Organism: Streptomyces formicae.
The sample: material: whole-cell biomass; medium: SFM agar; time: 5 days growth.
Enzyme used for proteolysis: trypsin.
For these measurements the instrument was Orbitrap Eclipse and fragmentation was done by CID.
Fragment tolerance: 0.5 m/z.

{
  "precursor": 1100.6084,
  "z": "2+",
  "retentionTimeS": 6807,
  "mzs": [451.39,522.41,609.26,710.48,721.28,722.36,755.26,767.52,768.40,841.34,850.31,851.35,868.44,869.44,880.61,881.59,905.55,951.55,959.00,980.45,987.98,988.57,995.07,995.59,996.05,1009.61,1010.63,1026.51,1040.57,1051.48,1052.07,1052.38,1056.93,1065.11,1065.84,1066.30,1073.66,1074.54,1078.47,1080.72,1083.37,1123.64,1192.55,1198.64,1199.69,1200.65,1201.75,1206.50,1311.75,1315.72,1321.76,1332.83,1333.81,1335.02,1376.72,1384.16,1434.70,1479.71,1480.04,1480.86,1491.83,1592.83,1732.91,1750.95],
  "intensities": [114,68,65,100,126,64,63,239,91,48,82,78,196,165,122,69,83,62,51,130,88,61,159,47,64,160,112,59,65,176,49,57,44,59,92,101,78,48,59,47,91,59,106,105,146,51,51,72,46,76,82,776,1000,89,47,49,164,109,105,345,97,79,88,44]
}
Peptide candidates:
  DYLTDLFPILELGTSAK(+304.21)	firm, 99%
Monoisotopic mass: 2199.1999 Da; Precursor error: +1.0 ppm; Share of listed intensity explained: 34%; Cleavages seen: 9 of 16; Order not fixed by the main ion series: D1-L6, P8-I9, T14-S15
Peak annotations: 451.39 is y1 | 522.41 is y2 | 710.48 is y4 | 721.28 is b6 | 722.36 is b6 iso1 | 767.52 is y5 | 768.40 is y5 iso1 | 850.31 is b7-H2O | 868.44 is b7 | 880.61 is y6 | 881.59 is y6 iso1 | 1009.61 is y7 | 1010.63 is y7 iso1 | 1078.47 is b9 | 1315.72 is y10-NH3 | 1332.83 is y10 | 1480.04 is y11